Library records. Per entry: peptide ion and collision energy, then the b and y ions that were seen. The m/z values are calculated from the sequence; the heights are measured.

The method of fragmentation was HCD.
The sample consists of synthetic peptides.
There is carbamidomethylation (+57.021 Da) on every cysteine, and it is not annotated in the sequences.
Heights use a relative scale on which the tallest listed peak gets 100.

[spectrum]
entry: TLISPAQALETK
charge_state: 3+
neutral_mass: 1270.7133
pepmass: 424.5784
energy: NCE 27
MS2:
[147.113,29] y1
[215.139,100] b2
[248.160,13] y2
[328.223,29] b3
[377.203,14] y3
[415.255,93] b4
[429.240,41] y8^2
[472.756,9] y9^2
[490.287,27] y4
[512.308,58] b5
[561.324,36] y5
[583.345,44] b6
[711.404,19] b7

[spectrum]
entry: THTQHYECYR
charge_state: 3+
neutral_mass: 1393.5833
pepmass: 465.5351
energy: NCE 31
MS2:
[175.119,21] y1
[239.114,74] b2
[303.143,9] b5^2
[338.182,11] y2
[464.193,59] y6^2
[468.220,8] b4
[498.213,43] y3
[528.222,6] y7^2
[578.746,73] y8^2
[605.279,11] b5
[627.255,93] y4
[790.319,100] y5
[927.378,26] y6

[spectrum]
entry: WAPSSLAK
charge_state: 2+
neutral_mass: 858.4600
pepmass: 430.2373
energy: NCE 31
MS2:
[147.113,15] y1
[218.150,14] y2
[258.124,14] b2
[301.679,31] y6^2
[331.234,8] y3
[418.266,13] y4
[505.298,25] y5
[602.351,100] y6
[673.388,29] y7

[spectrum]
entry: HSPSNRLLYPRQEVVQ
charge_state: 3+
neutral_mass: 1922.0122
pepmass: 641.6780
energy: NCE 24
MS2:
[147.076,20] y1
[225.098,75] b2
[246.145,6] y2
[340.167,1] b6^2
[345.213,1] y3
[396.709,1] b7^2
[453.251,1] b8^2
[534.783,3] b9^2
[602.314,1] y5
[661.360,1] b11^2
[758.416,1] y6
[789.910,2] b13^2
[801.442,1] y13^2
[839.445,7] b14^2
[849.968,100] y14^2
[855.468,2] y7
[888.979,17] b15^2
[893.484,37] y15^2
[1018.532,1] y8
[1244.700,1] y10

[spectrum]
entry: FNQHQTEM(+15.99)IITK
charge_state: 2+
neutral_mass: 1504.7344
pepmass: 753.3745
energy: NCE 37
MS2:
[147.113,40] y1
[248.160,100] y2
[262.119,33] b2
[361.245,28] y3
[378.675,1] b6^2
[390.177,16] b3
[443.196,15] b7^2
[474.329,7] y4
[516.714,18] b8^2
[527.236,27] b4
[558.790,6] y9^2
[621.364,5] y5
[655.295,28] b5
[679.840,1] y11^2
[680.322,1] b11^2
[750.407,3] y6
[756.342,20] b6
[851.454,8] y7
[885.385,34] b7
[979.513,7] y8
[1032.420,34] b8
[1116.572,5] y9
[1145.504,9] b9
[1258.589,2] b10

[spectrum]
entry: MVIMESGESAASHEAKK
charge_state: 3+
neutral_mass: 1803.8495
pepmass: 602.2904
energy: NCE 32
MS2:
[147.113,14] y1
[231.116,74] b2
[275.208,8] y2
[344.200,17] b3
[346.245,9] y3
[464.746,4] y9^2
[475.287,4] y4
[557.778,11] y11^2
[601.294,51] y12^2
[612.346,8] y5
[665.815,51] y13^2
[699.378,18] y6
[731.336,100] y14^2
[770.416,22] y7
[787.878,86] y15^2
[837.412,9] y16^2
[841.453,15] y8
[928.485,25] y9
[1057.527,9] y10
[1114.549,20] y11
[1201.581,31] y12
[1330.623,19] y13

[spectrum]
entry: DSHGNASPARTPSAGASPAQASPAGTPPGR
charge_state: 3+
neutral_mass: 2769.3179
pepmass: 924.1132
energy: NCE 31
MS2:
[175.119,7] y1
[329.193,7] y3
[340.125,30] b3
[376.706,9] y8^2
[397.147,15] b4
[426.246,57] y4
[511.190,16] b5
[582.227,22] b6
[584.315,22] y6
[603.815,12] y13^2
[639.795,6] b13^2
[655.352,9] y7
[669.259,17] b7
[703.824,13] b15^2
[739.343,15] b16^2
[752.405,100] y8
[782.859,32] b17^2
[831.385,6] b18^2
[839.437,61] y9
[866.904,17] b19^2
[910.474,55] y10
[930.933,15] b20^2
[966.451,17] b21^2
[993.450,6] b10
[1009.967,7] b22^2
[1038.533,23] y11
[1051.541,38] y23^2
[1094.497,11] b11
[1095.057,33] y24^2
[1109.570,15] y12
[1130.575,24] y25^2
[1187.597,17] y26^2
[1191.550,5] b12
[1206.623,49] y13
[1216.107,60] y27^2
[1293.655,12] y14
[1477.678,9] b16
[1564.710,15] b17
[1732.800,5] b19

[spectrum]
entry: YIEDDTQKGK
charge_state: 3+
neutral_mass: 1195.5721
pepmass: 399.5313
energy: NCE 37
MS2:
[147.113,33] y1
[204.134,100] y2
[277.155,7] b2
[281.171,17] y5^2
[332.229,94] y3
[338.685,6] y6^2
[460.288,23] y4
[561.336,44] y5
[676.362,28] y6
[791.389,34] y7
[920.432,23] y8

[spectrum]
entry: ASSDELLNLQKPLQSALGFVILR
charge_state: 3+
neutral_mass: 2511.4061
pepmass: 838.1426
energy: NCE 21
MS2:
[288.203,9] y2
[361.135,7] b4
[401.287,10] y3
[490.178,12] b5
[500.355,15] y4
[552.332,8] y10^2
[603.262,27] b6
[647.424,25] y5
[657.401,76] y12^2
[704.445,96] y6
[716.346,36] b7
[721.448,53] y13^2
[769.415,24] b14^2
[785.477,54] y14^2
[812.931,14] b15^2
[817.529,61] y7
[830.389,18] b8
[842.019,32] y15^2
[848.449,28] b16^2
[888.567,18] y8
[899.041,100] y16^2
[904.991,38] b17^2
[933.502,8] b18^2
[943.473,26] b9
[955.583,55] y17^2
[975.599,34] y9
[1012.125,21] y18^2
[1071.532,25] b10
[1076.646,8] y19^2
[1103.657,18] y10
[1199.627,17] b11
[1313.794,16] y12

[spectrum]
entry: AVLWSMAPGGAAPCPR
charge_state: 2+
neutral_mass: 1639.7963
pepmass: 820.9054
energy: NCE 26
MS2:
[171.113,3] b2
[175.119,3] y1
[272.172,2] y2
[284.197,9] b3
[470.276,5] b4
[529.255,12] y4
[557.308,2] b5
[600.292,3] y5
[671.329,3] y6
[679.311,3] y13^2
[688.349,3] b6
[759.386,10] b7
[785.372,7] y8
[882.425,100] y9
[953.462,26] y10
[1084.503,13] y11
[1171.535,23] y12
[1357.614,3] y13

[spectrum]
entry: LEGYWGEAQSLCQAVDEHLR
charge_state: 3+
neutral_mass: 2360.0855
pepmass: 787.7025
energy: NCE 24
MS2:
[175.119,12] y1
[243.134,100] b2
[277.656,2] y4^2
[288.203,7] y2
[300.155,49] b3
[335.169,3] y5^2
[384.704,4] y6^2
[420.222,4] y7^2
[425.262,9] y3
[463.219,29] b4
[484.251,3] y8^2
[554.305,14] y4
[564.267,13] y9^2
[620.809,2] y10^2
[649.298,24] b5
[664.325,12] y11^2
[669.331,26] y5
[706.320,4] b6
[728.354,10] y12^2
[763.873,24] y13^2
[768.400,22] y6
[828.394,13] y14^2
[835.362,5] b7
[839.437,20] y7
[856.905,80] y15^2
[906.399,3] b8
[949.944,69] y16^2
[967.496,14] y8
[1031.476,6] y17^2
[1034.458,4] b9
[1059.987,37] y18^2
[1121.490,2] b10
[1124.508,6] y19^2
[1127.526,17] y9
[1234.574,2] b11
[1240.610,4] y10
[1327.642,7] y11
[1455.701,2] y12

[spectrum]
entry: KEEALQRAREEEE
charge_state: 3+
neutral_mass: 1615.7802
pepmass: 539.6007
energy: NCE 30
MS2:
[148.060,16] y1
[258.145,2] b2
[277.103,2] y2
[387.187,1] b3
[428.238,1] b7^2
[458.225,1] b4
[459.717,1] y7^2
[463.756,1] b8^2
[523.747,2] y8^2
[541.807,1] b9^2
[571.309,1] b5
[580.289,2] y9^2
[606.328,1] b10^2
[615.807,12] y10^2
[680.329,49] y11^2
[744.850,100] y12^2
[762.326,1] y6